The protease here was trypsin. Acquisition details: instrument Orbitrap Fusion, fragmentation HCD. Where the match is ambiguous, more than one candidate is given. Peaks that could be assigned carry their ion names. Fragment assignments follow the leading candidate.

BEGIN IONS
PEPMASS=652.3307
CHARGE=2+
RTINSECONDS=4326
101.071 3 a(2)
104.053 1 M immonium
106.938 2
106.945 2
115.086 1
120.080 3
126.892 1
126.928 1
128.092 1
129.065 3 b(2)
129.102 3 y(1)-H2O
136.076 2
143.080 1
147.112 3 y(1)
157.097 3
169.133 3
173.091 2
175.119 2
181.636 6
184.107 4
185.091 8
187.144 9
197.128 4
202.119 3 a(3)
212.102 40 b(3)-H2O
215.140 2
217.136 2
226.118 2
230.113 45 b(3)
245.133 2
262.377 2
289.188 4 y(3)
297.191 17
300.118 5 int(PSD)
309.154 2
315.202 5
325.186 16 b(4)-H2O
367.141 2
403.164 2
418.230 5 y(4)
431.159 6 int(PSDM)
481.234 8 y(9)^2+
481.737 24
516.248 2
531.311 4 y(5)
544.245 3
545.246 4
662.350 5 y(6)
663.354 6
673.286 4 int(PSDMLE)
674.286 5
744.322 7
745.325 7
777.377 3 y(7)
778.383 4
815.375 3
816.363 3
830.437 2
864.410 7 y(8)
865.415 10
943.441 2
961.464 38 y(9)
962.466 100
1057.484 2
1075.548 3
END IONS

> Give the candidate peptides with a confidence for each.
GATLPSDMLEAAK
Match probability: 0.99

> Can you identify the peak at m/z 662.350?
Peak m/z 662.350 -> y(6): the last 6 residues (MLEAAK), charge 1+.

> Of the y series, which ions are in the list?
y1, y3, y4, y5, y6, y7, y8 and y9.

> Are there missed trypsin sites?
Zero.

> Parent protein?
Protein RETICULATA, chloroplastic (RE, B9DFK5), residues 162 to 174; number of other genes with the same peptide: 2.